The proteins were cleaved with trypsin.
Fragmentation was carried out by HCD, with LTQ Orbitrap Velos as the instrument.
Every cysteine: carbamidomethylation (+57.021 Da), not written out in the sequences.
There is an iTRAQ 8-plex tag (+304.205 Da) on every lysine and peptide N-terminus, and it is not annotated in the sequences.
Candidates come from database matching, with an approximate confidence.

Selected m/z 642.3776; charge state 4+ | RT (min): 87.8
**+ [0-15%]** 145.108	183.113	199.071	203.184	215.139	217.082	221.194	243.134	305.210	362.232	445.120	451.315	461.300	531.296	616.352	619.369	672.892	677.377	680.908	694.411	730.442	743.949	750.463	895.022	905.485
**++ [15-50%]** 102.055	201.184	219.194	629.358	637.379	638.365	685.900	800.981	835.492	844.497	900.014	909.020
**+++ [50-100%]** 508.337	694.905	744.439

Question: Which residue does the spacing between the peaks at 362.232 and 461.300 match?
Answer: The gap amounts to 99.068; the matching residue is valine (V) at residue mass 99.068.

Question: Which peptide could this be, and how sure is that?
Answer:
  GVSELDRLTLVISELEGK (confidence 0.99)

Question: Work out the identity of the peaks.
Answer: 102.055 imm E, 199.071 int SE-H2O, 215.139 int LT, 217.082 int SE, 243.134 int EL, 305.210 intact tag, 362.232 b1, 451.315 y1, 461.300 b2, 508.337 y2, 531.296 b7^2+, 619.369 y3-H2O, 629.358 b9-H2O^2+, 637.379 y3, 638.365 b9^2+, 677.377 b4, 685.900 b10-H2O^2+, 694.905 b10^2+, 744.439 b11^2+, 750.463 y4, 800.981 b12^2+, 835.492 b13-H2O^2+, 844.497 b13^2+, 900.014 b14-H2O^2+, 905.485 b6, 909.020 b14^2+